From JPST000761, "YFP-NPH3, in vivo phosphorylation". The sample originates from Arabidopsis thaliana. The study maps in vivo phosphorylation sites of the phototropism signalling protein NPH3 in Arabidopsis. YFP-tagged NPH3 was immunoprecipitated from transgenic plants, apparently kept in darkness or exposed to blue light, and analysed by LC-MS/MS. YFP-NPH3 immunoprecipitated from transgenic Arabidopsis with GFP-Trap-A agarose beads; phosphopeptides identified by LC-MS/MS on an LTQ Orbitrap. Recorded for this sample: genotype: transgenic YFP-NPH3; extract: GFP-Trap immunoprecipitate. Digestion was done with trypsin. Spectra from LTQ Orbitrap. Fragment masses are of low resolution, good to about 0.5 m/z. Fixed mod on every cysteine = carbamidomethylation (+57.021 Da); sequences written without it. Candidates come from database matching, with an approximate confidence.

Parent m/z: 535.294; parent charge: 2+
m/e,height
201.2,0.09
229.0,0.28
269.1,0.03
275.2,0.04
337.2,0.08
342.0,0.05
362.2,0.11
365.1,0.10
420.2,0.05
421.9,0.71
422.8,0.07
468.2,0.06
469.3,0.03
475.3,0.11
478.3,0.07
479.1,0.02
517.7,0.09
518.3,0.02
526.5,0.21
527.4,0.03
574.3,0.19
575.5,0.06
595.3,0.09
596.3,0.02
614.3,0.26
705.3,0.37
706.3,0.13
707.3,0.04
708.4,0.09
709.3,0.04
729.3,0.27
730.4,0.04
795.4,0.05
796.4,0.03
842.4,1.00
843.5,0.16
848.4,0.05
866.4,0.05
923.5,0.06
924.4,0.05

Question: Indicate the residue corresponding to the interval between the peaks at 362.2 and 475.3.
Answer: A residue mass of 113.1, that of leucine or isoleucine (L/I), matches the observed gap of 113.1.

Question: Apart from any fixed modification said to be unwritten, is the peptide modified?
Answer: Negative.

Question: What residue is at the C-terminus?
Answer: That is lysine (K).

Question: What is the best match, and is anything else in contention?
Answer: GGLHMVLSAGK (confident, 99%)

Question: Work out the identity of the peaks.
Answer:
ion	m/z
y3	275.2
y4	362.2
y5	475.3
y6	574.3
y7	705.3
y8	842.4
y8++	421.9
b4	365.1
b6	595.3
b7	708.4
b8	795.4
b9	866.4
b10	923.5
b9-H2O	848.4
a4	337.2
a5	468.2
precursor-H2O++	526.5
y6 M+1	575.5
b6 M+1	596.3
y7 M+1	706.3
b7 M+1	709.3
b8 M+1	796.4
y8 M+1	843.5